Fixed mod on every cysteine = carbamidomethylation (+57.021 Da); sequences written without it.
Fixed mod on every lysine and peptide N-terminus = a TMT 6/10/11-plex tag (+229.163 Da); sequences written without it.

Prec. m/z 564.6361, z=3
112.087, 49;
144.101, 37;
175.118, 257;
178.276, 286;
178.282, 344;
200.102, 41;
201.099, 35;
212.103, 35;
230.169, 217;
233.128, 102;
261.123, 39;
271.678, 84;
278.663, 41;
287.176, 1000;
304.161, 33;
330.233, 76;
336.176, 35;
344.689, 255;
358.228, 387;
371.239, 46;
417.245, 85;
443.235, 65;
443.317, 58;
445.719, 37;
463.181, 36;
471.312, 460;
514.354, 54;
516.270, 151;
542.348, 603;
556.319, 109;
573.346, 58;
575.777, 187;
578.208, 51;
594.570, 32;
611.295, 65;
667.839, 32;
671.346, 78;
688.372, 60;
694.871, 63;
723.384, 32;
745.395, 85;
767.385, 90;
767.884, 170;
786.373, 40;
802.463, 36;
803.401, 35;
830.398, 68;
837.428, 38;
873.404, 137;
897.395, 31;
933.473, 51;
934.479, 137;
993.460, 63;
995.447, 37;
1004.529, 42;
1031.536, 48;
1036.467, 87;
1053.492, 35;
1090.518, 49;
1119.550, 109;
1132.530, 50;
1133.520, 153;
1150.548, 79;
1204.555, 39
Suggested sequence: QLAPYSDDLRER
Confidence in the match: near certain, 99%
Next best: nothing close
PTMs: only the fixed ones
Calculated mass: 1690.8841 Da
Mass error: +1.4 ppm
Bonds covered: 10 of 11
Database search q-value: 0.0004
Specificity: one end was not made by the enzyme
Order taken from the database: L9-R10
Labelled peaks: 175.12 -> y1, 304.16 -> y2, 573.35 -> y4, 287.18 -> y4++, 688.37 -> y5, 344.69 -> y5++, 803.40 -> y6, 445.72 -> y7++, 1053.49 -> y8, 1150.55 -> y9, 575.78 -> y9++, 611.30 -> y10++, 667.84 -> y11++, 358.23 -> b1, 471.31 -> b2, 542.35 -> b3, 802.46 -> b5, 1004.53 -> b7, 1119.55 -> b8, 694.87 -> b10++, 443.24 -> y3-NH3, 556.32 -> y4-NH3, 278.66 -> y4-NH3++, 671.35 -> y5-NH3, 336.18 -> y5-NH3++, 786.37 -> y6-NH3, 873.40 -> y7-NH3, 1036.47 -> y8-NH3, 1132.53 -> y9-H2O, 1133.52 -> y9-NH3, 1204.56 -> y10-NH3, 330.23 -> a1, 443.32 -> a2, 514.35 -> a3, 233.13 -> internal PY-CO, 261.12 -> internal PY, 463.18 -> internal PYSD, 578.21 -> internal PYSDD, 112.09 -> imm. R-NH3, 230.17 -> cleaved tag

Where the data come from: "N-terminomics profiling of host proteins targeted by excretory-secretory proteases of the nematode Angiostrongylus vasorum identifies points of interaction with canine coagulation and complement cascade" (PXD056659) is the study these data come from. Species in the dataset: Canis lupus familiaris and Angiostrongylus vasorum. Recorded for this sample: material: serum; health: healthy; tmt channels: Angiostrongylus vasorum ESP-treated and PBS control, 5 dogs each; extract: post-polymer N-terminal peptides (TAILS). Proteins were proteolysed with trypsin. Peptides were fragmented with HCD and the spectra were recorded on Orbitrap Fusion Lumos.